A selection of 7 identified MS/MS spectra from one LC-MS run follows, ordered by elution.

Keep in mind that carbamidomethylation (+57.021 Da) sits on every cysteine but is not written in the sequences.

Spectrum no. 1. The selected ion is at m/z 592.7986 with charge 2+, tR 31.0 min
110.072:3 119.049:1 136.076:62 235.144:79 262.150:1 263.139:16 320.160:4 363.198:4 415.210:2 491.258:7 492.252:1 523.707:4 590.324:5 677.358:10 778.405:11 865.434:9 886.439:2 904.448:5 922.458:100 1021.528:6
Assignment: YVGSTSVQTSR, probability 99%
PTMs: none
Theoretical neutral mass: 1183.5833 Da
Mass error: -0.6 ppm
Order not fixed by the main ion series: S10-R11
Assigned peaks:
136.076: imm Y
235.144: a2
262.150: y2
263.139: b2
320.160: b3
363.198: y3
491.258: y4
590.324: y5
677.358: y6
778.405: y7
865.434: y8
904.448: y9-H2O
922.458: y9
1021.528: y10

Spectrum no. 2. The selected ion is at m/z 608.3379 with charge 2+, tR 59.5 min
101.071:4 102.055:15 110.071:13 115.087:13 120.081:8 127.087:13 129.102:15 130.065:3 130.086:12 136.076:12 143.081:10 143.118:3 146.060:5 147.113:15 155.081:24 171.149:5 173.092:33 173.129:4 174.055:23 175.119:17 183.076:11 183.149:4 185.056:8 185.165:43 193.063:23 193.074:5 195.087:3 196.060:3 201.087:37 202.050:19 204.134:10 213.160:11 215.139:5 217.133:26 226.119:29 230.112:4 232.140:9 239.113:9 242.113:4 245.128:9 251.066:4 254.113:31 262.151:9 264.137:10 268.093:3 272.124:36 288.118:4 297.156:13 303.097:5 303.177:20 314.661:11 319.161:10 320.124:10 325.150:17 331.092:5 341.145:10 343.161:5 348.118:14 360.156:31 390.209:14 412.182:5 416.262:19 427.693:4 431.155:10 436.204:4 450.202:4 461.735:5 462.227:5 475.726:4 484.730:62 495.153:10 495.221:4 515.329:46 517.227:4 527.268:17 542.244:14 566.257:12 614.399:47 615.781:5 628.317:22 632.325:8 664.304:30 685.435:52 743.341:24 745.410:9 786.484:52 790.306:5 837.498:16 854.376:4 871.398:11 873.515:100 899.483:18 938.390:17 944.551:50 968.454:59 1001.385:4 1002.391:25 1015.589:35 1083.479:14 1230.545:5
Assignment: EAAASTAVVIAGR, probability 99%
PTMs: none
Theoretical neutral mass: 1214.6619 Da
Mass error: -0.5 ppm
Order not fixed by the main ion series: E1-A2
Assigned peaks:
102.055: a1
173.092: a2
175.119: y1
183.076: b2-H2O
201.087: b2
230.112: internal AAS
232.140: y2
254.113: b3-H2O
272.124: b3
303.177: y3
325.150: b4-H2O
343.161: b4
412.182: b5-H2O
416.262: y4
515.329: y5
614.399: y6
685.435: y7
786.484: y8
873.515: y9
944.551: y10
1015.589: y11

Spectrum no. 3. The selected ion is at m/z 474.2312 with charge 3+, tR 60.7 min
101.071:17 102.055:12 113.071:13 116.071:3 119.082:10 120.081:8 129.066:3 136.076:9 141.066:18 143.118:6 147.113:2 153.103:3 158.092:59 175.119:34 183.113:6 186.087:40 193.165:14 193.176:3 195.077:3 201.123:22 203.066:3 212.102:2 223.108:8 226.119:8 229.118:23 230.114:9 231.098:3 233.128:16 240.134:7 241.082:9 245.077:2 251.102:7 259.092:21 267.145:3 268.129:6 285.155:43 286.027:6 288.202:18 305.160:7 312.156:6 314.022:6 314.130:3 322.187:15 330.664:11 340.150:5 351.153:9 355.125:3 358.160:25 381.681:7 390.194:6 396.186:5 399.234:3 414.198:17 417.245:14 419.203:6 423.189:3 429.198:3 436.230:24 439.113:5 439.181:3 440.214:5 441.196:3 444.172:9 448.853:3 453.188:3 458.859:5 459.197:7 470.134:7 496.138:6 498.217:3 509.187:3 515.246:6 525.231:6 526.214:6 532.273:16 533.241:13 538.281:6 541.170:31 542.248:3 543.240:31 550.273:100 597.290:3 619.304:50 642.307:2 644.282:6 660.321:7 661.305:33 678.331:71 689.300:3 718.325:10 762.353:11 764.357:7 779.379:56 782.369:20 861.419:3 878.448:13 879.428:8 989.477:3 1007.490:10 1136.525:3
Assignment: NAVEEVTQNNFR, probability 99%
PTMs: none
Theoretical neutral mass: 1419.6743 Da
Mass error: -1.7 ppm
Order not fixed by the main ion series: N1-A2
Assigned peaks:
101.071: imm Q
102.055: imm E
120.081: imm F
158.092: a2
175.119: y1
183.113: internal VT-H2O
186.087: b2
201.123: internal VT
212.102: internal TQ-H2O
229.118: internal VE
230.114: internal TQ
231.098: internal EE-CO
241.082: internal EE-H2O
259.092: internal EE
267.145: b3-H2O
268.129: b3-NH3
285.155: b3
305.160: y2-NH3
322.187: y2
340.150: internal VEE-H2O
358.160: internal VEE
381.681: y6-NH3^2
390.194: y6^2
396.186: b4-H2O
414.198: b4
419.203: y3-NH3
429.198: internal AVEE
436.230: y3
515.246: a5
525.231: b5-H2O
526.214: b5-NH3
533.241: y4-NH3
543.240: b5
550.273: y4
642.307: b6
661.305: y5-NH3
678.331: y5
762.353: y6-NH3
779.379: y6
861.419: y7-NH3
878.448: y7
989.477: y8-H2O
1007.490: y8
1136.525: y9

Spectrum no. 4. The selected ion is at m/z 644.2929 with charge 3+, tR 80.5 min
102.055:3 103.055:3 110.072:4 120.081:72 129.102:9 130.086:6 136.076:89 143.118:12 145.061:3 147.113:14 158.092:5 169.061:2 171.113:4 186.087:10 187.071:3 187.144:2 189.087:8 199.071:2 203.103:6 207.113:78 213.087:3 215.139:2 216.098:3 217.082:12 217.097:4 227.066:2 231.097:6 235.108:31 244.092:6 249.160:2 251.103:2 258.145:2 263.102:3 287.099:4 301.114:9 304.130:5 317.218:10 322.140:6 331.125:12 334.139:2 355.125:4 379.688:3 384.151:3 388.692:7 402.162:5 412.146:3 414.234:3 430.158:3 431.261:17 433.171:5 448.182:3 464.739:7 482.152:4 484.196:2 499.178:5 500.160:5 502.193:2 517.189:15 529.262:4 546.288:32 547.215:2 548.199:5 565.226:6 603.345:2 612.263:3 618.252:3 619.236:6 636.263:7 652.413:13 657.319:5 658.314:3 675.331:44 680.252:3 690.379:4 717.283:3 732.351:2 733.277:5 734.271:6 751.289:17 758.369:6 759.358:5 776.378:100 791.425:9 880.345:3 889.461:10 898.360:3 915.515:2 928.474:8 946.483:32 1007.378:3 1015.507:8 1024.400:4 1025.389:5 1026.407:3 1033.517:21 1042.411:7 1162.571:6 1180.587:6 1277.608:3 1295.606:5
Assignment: AYSENADFSGLTEDNGLK, probability 99%
PTMs: none
Theoretical neutral mass: 1929.8592 Da
Mass error: -1.2 ppm
Order not fixed by the main ion series: A1-Y2, E4-N5, G16-L17
Assigned peaks:
102.055: imm E
120.081: imm F
129.102: y1-H2O
130.086: y1-NH3
136.076: imm Y
143.118: internal GL-CO
145.061: internal SG
147.113: y1
158.092: internal NA-CO
171.113: internal GL
186.087: internal NA
187.071: internal AD
187.144: internal LT-CO
189.087: internal SE-CO
199.071: internal SE-H2O
203.103: internal TE-CO
207.113: a2
213.087: internal TE-H2O
215.139: internal LT
216.098: internal EN-CO
217.082: internal SE
217.097: b2-H2O
231.097: internal TE
235.108: b2
244.092: internal EN
251.103: internal YS
258.145: internal SGL
263.102: internal DF
287.099: internal DNG
301.114: internal NAD
304.130: b3-H2O
317.218: y3
322.140: b3
331.125: internal SEN
334.139: internal ADF
379.688: y7-H2O^2
388.692: y7^2
402.162: internal SENA
414.234: y4-NH3
430.158: internal ENAD
431.261: y4
433.171: b4-H2O
448.182: internal NADF
464.739: y9-H2O^2
529.262: y5-NH3
546.288: y5
547.215: b5-H2O
548.199: b5-NH3
565.226: b5
618.252: b6-H2O
619.236: b6-NH3
636.263: b6
657.319: y6-H2O
675.331: y6
733.277: b7-H2O
751.289: b7
758.369: y7-H2O
759.358: y7-NH3
776.378: y7
880.345: b8-H2O
889.461: y8
898.360: b8
928.474: y9-H2O
946.483: y9
1015.507: y10-H2O
1024.400: b10-H2O
1025.389: b10-NH3
1033.517: y10
1042.411: b10
1162.571: y11-H2O
1180.587: y11
1277.608: y12-H2O
1295.606: y12

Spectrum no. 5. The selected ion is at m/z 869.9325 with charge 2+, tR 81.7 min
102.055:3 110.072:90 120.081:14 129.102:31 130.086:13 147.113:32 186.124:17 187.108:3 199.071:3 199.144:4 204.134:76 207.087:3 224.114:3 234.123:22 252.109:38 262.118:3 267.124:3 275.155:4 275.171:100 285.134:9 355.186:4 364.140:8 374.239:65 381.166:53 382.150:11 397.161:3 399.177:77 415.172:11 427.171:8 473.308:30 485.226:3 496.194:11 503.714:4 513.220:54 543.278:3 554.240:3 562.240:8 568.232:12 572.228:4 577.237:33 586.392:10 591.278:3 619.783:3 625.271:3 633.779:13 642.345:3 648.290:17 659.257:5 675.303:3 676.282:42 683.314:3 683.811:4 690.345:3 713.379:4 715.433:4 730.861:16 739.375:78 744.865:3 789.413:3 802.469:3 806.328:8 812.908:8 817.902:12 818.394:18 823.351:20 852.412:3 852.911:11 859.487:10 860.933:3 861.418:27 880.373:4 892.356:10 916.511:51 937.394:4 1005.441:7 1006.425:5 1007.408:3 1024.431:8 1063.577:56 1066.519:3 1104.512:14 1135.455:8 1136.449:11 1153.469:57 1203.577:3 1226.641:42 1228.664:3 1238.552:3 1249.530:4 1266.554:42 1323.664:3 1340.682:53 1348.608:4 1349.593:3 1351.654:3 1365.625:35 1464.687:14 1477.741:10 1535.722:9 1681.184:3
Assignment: NFHNYFGGSEIVVAGK, probability 99%
PTMs: none
Theoretical neutral mass: 1737.8475 Da
Mass error: +1.7 ppm
Order not fixed by the main ion series: none
Assigned peaks:
102.055: imm E
110.072: imm H
120.081: imm F
129.102: y1-H2O
130.086: y1-NH3
147.113: y1
186.124: y2-H2O
187.108: y2-NH3
199.144: internal VV
204.134: y2
224.114: internal HN-CO
234.123: a2
252.109: internal HN
262.118: b2
275.171: y3
285.134: internal FH
374.239: y4
381.166: b3-H2O
382.150: b3-NH3
399.177: b3
415.172: internal HNY
473.308: y5
485.226: a4
496.194: b4-NH3
503.714: b9-H2O^2
513.220: b4
562.240: internal FHNY
568.232: b10-H2O^2
577.237: b10^2
586.392: y6
625.271: b11-NH3^2
633.779: b11^2
648.290: a5
659.257: b5-NH3
676.282: b5
683.314: b12^2
683.811: b12^2+i
715.433: y7
730.861: y14-NH3^2
739.375: y14^2
802.469: y8
806.328: b6-NH3
812.908: y15^2
823.351: b6
859.487: y9
860.933: p-H2O^2
861.418: p-NH3^2
880.373: b7
916.511: y10
937.394: b8
1007.408: b9-NH3
1024.431: b9
1063.577: y11
1135.455: b10-H2O
1136.449: b10-NH3
1153.469: b10
1226.641: y12
1238.552: a11
1249.530: b11-NH3
1266.554: b11
1323.664: y13-NH3
1340.682: y13
1365.625: b12
1464.687: b13
1477.741: y14
1535.722: b14

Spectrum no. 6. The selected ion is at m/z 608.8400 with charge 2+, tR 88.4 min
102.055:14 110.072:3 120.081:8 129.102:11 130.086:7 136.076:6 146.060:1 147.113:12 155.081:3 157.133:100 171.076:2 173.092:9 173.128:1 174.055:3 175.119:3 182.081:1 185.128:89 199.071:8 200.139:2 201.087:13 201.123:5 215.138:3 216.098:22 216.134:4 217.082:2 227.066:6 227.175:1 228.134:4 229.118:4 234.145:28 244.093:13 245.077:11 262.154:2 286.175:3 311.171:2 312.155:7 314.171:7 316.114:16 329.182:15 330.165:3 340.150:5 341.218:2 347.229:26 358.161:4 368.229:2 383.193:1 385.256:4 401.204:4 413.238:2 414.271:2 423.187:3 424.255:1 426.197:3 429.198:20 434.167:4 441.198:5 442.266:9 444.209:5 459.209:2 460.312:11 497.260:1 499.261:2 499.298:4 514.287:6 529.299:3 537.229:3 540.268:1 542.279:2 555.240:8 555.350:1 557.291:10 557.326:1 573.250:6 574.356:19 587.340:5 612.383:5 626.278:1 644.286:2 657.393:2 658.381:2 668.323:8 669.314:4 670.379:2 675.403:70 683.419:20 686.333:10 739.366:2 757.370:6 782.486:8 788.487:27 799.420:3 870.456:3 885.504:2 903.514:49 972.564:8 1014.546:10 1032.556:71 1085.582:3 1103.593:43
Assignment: LAEDITNILSK, probability 99%
PTMs: none
Theoretical neutral mass: 1215.6711 Da
Mass error: -4.6 ppm
Order not fixed by the main ion series: none
Assigned peaks:
102.055: imm E
129.102: y1-H2O
130.086: y1-NH3
147.113: y1
157.133: a2
173.092: internal AE-CO
173.128: internal LS-CO
185.128: b2
200.139: internal NI-CO
201.087: internal AE
201.123: internal LS
215.138: internal IT
216.098: internal TN
216.134: y2-H2O
217.082: internal ED-CO
227.066: internal ED-H2O
227.175: internal IL
228.134: internal NI
229.118: internal DI
234.145: y2
245.077: internal ED
286.175: a3
311.171: internal ITN-H2O
312.155: internal DIT-H2O
314.171: b3
316.114: internal AED
329.182: internal ITN
330.165: internal DIT
340.150: internal EDI-H2O
341.218: internal NIL
347.229: y3
358.161: internal EDI
401.204: a4
429.198: b4
442.266: internal ITNI
444.209: internal DITN
459.209: internal EDIT
460.312: y4
514.287: a5
542.279: b5
557.326: y5-NH3
574.356: y5
657.393: y6-H2O
658.381: y6-NH3
675.403: y6
739.366: b7-H2O
757.370: b7
788.487: y7
870.456: b8
885.504: y8-H2O
903.514: y8
1014.546: y9-H2O
1032.556: y9
1085.582: y10-H2O
1103.593: y10

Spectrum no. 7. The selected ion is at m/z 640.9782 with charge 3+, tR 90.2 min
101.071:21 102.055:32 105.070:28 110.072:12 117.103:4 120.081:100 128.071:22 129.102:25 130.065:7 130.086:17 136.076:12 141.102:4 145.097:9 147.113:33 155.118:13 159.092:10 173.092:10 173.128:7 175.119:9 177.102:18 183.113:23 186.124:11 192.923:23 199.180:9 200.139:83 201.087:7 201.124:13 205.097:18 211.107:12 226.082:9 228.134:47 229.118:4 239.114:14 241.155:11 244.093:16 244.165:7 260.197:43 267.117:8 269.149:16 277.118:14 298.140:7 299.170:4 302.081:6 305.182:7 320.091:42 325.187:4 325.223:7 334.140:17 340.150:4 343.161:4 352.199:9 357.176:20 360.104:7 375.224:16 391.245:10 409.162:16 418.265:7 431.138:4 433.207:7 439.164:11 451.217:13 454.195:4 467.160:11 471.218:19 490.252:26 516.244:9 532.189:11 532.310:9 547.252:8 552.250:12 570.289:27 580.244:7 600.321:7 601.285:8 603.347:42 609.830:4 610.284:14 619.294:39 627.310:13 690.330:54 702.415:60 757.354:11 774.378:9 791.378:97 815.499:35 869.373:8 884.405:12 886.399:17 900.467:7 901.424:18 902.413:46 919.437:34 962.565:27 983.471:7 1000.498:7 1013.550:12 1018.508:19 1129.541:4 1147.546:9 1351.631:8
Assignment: NLENVGFEVQTAEDDLK, probability 99%
PTMs: none
Theoretical neutral mass: 1919.9113 Da
Mass error: +0.8 ppm
Order not fixed by the main ion series: N1-L2
Assigned peaks:
101.071: imm Q
102.055: imm E
120.081: imm F
129.102: y1-H2O
130.086: y1-NH3
145.097: internal TA-CO
147.113: y1
173.092: internal TA
177.102: internal GF-CO
200.139: a2
201.087: internal AE
201.124: internal EV-CO
205.097: internal GF
211.107: b2-NH3
226.082: internal EN-H2O
228.134: b2
229.118: internal EV
244.093: internal EN
260.197: y2
277.118: internal FE
334.140: internal GFE
340.150: b3-NH3
343.161: internal ENV
357.176: b3
360.104: internal EDD
375.224: y3
431.138: internal AEDD
433.207: internal VGFE
451.217: y8-H2O^2
454.195: b4-NH3
471.218: b4
490.252: y4
570.289: b5
601.285: y5-H2O
610.284: b6-NH3
619.294: y5
627.310: b6
690.330: y6
757.354: b7-NH3
774.378: b7
791.378: y7
886.399: b8-NH3
901.424: y8-H2O
902.413: y8-NH3
919.437: y8
1000.498: y9-H2O
1018.508: y9
1129.541: y10-H2O
1147.546: y10
1351.631: y12
Probable second peptide in the scan: GDM(+15.99)FLVANLGTK, charge 2, m/z 641.33; its peaks: y3 305.182, b3 320.091, y4 418.265, b4 467.160, y5 532.310, b5 580.244, y6 603.347, y7 702.415, y8 815.499, y9 962.565

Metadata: Sample species: Homo sapiens. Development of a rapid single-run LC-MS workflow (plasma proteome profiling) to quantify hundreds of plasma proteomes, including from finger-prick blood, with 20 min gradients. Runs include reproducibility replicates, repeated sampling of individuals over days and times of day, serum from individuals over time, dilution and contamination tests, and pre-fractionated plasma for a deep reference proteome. Recorded for this sample: extract: depleted plasma, basic reversed-phase peptide fraction; fraction: 4. Fragmentation mode: HCD.